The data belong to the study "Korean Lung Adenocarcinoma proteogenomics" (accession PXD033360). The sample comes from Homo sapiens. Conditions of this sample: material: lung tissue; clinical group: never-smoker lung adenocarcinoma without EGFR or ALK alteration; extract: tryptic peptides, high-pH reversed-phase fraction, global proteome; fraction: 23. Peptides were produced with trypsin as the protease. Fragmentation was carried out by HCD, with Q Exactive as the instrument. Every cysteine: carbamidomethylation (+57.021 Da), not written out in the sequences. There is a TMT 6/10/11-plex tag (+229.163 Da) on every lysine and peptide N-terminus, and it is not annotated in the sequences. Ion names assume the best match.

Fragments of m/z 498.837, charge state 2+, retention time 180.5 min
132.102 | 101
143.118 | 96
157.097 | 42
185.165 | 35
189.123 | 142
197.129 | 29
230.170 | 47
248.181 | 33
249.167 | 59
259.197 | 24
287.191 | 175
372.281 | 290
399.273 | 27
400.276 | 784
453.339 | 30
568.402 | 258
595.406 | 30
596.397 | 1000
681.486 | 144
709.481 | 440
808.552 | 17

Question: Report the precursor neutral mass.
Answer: From (m/z − 1.00728) × 2 we get 995.659 Da.

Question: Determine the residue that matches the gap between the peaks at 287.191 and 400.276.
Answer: The spacing comes out at 113.085. That corresponds to leucine or isoleucine (L/I), residue mass 113.084.

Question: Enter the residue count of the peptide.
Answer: 8 residues.

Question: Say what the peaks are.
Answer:
- y1, 132.10
- VG internal, 157.10
- y2, 189.12
- PV internal, 197.13
- whole tag, 230.17
- a1, 259.20
- b1, 287.19
- a2, 372.28
- b2, 400.28
- a4, 568.40
- b4, 596.40
- a5, 681.49
- b5, 709.48
- b6, 808.55

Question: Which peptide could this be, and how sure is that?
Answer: GIPVLVGL
ID confidence: 99%

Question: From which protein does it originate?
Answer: Catenin delta-1 (CTNND1, O60716), residues 409 to 416.

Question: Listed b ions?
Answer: b1, b2, b4, b5 and b6.

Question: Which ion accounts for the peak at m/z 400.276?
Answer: m/z 400.276 is assigned as b2, that is, the first 2 residues (GI), charge 1+.

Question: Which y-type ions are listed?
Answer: y1 and y2.